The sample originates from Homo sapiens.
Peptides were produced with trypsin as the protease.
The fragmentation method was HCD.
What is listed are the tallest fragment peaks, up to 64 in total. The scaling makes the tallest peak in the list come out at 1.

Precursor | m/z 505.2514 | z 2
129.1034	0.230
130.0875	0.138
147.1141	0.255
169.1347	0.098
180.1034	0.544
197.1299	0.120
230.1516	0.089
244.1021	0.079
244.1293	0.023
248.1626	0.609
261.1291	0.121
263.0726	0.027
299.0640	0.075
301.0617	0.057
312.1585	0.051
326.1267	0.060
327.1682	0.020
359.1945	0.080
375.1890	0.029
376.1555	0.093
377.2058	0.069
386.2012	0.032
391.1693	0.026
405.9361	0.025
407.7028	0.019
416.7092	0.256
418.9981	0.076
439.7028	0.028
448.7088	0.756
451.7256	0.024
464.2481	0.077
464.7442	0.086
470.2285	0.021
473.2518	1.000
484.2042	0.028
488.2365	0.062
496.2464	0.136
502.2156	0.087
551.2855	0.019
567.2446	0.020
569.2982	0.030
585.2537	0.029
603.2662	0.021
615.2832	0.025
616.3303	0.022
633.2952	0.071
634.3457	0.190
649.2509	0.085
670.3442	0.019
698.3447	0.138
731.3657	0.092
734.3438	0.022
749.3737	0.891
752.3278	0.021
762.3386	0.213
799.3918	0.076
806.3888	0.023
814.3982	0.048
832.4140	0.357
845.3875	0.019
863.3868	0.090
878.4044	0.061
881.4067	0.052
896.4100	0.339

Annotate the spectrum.
147.1141  y1
248.1626  y2
377.2058  y3
634.3457  y5
749.3737  y6
375.1890  y6++
896.4100  y7
448.7088  y7++
261.1291  b2
376.1555  b3
633.2952  b5
762.3386  b6
863.3868  b7
129.1034  y1-H2O
130.0875  y1-NH3
230.1516  y2-H2O
359.1945  y3-H2O
488.2365  y4-H2O
616.3303  y5-H2O
731.3657  y6-H2O
832.4140  y7-CH4SO
878.4044  y7-H2O
416.7092  y7-CH4SO++
439.7028  y7-H2O++
197.1299  b2-CH4SO
312.1585  b3-CH4SO
569.2982  b5-CH4SO
615.2832  b5-H2O
698.3447  b6-CH4SO
799.3918  b7-CH4SO
734.3438  a6
473.2518  parent-CH4SO++
496.2464  parent-H2O++
244.1293  int. DK
263.0726  int. M(ox)D
391.1693  int. M(ox)DK
502.2156  int. DKEE

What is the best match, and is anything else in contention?
IM(ox)DKEETK - very strong, 99%